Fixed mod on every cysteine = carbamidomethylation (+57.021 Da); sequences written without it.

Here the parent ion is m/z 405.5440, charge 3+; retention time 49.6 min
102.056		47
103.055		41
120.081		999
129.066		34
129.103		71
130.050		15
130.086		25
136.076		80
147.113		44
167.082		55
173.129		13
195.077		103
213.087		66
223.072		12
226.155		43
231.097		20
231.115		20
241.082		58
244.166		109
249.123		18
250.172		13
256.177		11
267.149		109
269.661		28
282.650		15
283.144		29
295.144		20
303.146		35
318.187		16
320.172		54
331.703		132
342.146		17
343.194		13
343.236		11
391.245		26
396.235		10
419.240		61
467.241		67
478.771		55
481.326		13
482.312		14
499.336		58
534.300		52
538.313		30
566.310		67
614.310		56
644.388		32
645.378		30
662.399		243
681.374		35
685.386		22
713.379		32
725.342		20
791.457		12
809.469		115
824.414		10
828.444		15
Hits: {"EEFFYRVPK": "99%"}
Modifications: none | Molecular formula: C59H83N13O15 | Calculated monoisotopic mass: 1213.6132 Da | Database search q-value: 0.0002 | Neutral mass: 1213.610 Da | Order taken from the database: none
Assignments: 102.056: a1; 120.081: F immonium; 129.103: y1-18; 130.086: y1-17; 136.076: Y immonium; 147.113: y1; 226.155: y2-18; 231.097: a2; 241.082: b2-18; 244.166: y2; 250.172: y4^2; 256.177: internal-RV; 267.149: internal-FF-28; 295.144: internal-FF; 320.172: internal-YR; 331.703: y5^2; 343.236: y3; 419.240: internal-YRV; 467.241: internal-FYR; 478.771: y7^2; 481.326: y4-18; 482.312: y4-17; 499.336: y4; 566.310: internal-FYRV; 614.310: internal-FFYR; 645.378: y5-17; 662.399: y5; 809.469: y6

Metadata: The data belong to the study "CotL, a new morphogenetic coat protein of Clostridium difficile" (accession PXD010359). Sample origin: Clostridioides difficile 630. Experimental condition: strain: 630; material: spores; extract: total spore proteins, urea 8 M. The proteins underwent trypsin digestion. Mass spectrometer: Q Exactive HF. Fragmentation method: HCD.